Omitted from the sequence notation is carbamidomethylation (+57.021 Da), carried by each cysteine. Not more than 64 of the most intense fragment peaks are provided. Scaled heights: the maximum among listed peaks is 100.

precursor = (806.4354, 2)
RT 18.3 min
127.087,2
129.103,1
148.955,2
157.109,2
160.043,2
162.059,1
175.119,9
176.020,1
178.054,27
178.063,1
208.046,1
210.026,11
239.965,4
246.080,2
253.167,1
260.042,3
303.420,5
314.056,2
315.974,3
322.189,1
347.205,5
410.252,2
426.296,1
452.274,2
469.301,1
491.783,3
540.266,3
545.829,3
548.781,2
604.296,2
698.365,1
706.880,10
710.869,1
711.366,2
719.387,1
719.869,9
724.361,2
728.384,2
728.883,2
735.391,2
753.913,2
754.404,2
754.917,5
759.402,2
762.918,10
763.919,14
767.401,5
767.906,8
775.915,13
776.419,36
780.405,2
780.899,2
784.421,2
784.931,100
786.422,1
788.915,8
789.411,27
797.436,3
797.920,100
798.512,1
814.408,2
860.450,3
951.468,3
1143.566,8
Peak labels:
ion	m/z
y1-H2O	157.109
y1	175.119
y3	347.205
b3-NH3	452.274
b3	469.301
y13-NH3 2+	698.365
y13 2+	706.880
b13-NH3 2+	710.869
b13-NH3 2+ iso1	711.366
b6-NH3	735.391
y7	759.402
precursor-H2O 2+	797.436
precursor-NH3 2+	797.920
y8	860.450
y11	1143.566
ID: (carb)-RLRPGETPSVETAR
P(correct): 0.35

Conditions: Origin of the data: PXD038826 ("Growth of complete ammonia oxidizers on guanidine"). This one is from Candidatus Nitrospira inopinata. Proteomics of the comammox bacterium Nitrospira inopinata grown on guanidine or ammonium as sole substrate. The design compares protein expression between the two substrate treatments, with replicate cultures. The protein sample was treated with trypsin for digestion. The instrument was Q Exactive HF, and the fragmentation method was HCD.